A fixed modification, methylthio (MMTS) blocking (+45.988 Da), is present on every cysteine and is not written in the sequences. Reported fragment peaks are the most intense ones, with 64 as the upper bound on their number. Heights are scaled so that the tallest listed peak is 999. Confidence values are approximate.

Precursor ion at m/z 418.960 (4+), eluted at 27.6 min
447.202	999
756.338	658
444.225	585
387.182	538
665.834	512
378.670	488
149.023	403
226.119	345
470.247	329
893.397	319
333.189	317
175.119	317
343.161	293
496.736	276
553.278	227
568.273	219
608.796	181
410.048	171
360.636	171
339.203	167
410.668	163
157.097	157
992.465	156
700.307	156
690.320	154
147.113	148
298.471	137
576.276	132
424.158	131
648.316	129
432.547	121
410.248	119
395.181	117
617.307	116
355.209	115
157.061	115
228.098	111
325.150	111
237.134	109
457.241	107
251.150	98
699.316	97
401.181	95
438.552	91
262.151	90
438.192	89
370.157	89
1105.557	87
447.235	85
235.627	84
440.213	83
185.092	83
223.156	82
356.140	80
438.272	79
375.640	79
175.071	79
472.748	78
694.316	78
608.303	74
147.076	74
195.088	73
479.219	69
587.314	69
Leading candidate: PSSAPQIVHGNDHASR
Match probability: 99%
Alternative assignments: none found
PTMs: none | Elemental formula: C69H109N25O24 | Calculated mass: 1671.8077 Da | Matched intensity: 69% | Cleavages seen: 12 of 15 | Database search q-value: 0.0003 | From protein: Guanine nucleotide-binding protein-like 3-like protein (Gnl3l, Q6PGG6) | Precursor neutral mass: 1671.811 Da | Order not fixed by the main ion series: P1-S2, S3-A4, N11-D12
Ions assigned:
447.202	999 "y8^2"
756.338	658 "y7"
444.225	585 "y12^3"
387.182	538 "?"
665.834	512 "y12^2"
378.670	488 "y7^2"
149.023	403 "?"
226.119	345 "internal PQ"
470.247	329 "y4"
893.397	319 "y8"
333.189	317 "y3"
175.119	317 "y1"
343.161	293 "b4"
496.736	276 "y9^2"
553.278	227 "y10^2"
568.273	219 "b6"
608.796	181 "y11-NH3^2"
410.048	171 "?"
360.636	171 "?"
339.203	167 "internal PQI"
410.668	163 "?"
157.097	157 "a2"
992.465	156 "y9"
700.307	156 "?"
690.320	154 "?"
147.113	148 "?"
298.471	137 "y8^3"
576.276	132 "?"
424.158	131 "internal HGND"
648.316	129 "?"
432.547	121 "?"
410.248	119 "?"
395.181	117 "?"
617.307	116 "y11^2"
355.209	115 "?"
157.061	115 "internal SS-H2O"
228.098	111 "?"
325.150	111 "b4-H2O"
237.134	109 "internal VH"
457.241	107 "?"
251.150	98 "?"
699.316	97 "y6"
401.181	95 "?"
438.552	91 "?"
262.151	90 "y2"
438.192	89 "y8-H2O^2"
370.157	89 "y7-NH3^2"
1105.557	87 "y10"
447.235	85 "?"
235.627	84 "y4^2"
440.213	83 "b5"
185.092	83 "b2"
223.156	82 "?"
356.140	80 "?"
438.272	79 "internal PQIV"
375.640	79 "?"
175.071	79 "internal SS"
472.748	78 "?"
694.316	78 "?"
608.303	74 "y11-H2O^2"
147.076	74 "internal SS-CO"
195.088	73 "internal HG"
479.219	69 "?"
587.314	69 "?"

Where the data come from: The sample was prepared from Mus musculus. Proteins were digested with trypsin. Fragmented by HCD.